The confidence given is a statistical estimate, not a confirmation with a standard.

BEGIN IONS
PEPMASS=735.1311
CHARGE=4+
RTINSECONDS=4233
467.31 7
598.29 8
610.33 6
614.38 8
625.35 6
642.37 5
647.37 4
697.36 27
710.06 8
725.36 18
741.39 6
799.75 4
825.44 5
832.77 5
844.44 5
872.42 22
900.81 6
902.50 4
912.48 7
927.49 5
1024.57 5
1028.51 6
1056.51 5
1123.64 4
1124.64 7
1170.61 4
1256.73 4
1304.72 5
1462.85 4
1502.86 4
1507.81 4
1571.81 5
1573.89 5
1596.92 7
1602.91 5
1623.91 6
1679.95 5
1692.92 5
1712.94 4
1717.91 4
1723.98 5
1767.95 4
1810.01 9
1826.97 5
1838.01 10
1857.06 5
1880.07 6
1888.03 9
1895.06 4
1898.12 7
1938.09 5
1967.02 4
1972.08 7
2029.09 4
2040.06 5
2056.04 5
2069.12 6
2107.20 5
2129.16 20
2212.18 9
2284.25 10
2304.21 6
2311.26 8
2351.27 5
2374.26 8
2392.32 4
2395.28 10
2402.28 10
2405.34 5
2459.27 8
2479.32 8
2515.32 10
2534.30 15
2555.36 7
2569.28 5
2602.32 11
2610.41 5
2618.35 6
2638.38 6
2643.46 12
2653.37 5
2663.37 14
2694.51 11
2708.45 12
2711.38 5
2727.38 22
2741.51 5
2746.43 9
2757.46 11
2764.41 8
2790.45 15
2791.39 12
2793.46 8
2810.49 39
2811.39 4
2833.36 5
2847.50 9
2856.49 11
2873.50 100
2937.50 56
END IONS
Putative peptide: DDAPRAVFPSIVGRPRHQGVM(ox)VGM(ox)GQK
How sure: good, 90%
Mods: oxidation on M21 and oxidation on M24 | Explained intensity: 28% | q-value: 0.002 | Precursor neutral mass: 2936.495 Da | Residues whose order the peaks leave open: D1-V7, P9-S10, I11-R14, P15-V22, M24-G25
Fragment assignments:
697.36 a7
725.36 b7
741.39 b14++
844.44 a8
872.42 b8
927.49 b17-H2O++
1028.51 a10
1056.51 b10
1717.91 b16-NH3
2040.06 b19-NH3
2374.26 a22
2395.28 b23-CH4SO
2402.28 b22
2459.27 b23
2618.35 y24-H2O
2643.46 y25-CH4SO
2663.37 b25
2727.38 b26-CH4SO
2791.39 b26
2937.50 prec

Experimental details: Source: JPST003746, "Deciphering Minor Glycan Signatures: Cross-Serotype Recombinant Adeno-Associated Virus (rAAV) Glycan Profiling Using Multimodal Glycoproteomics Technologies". The sample: organism: adeno-associated virus (recombinant vector); strain: AAV serotype 5; material: purified recombinant AAV vector preparation. The protein sample was treated with Asp-N for digestion. The instrument used was timsTOF fleX MALDI-2.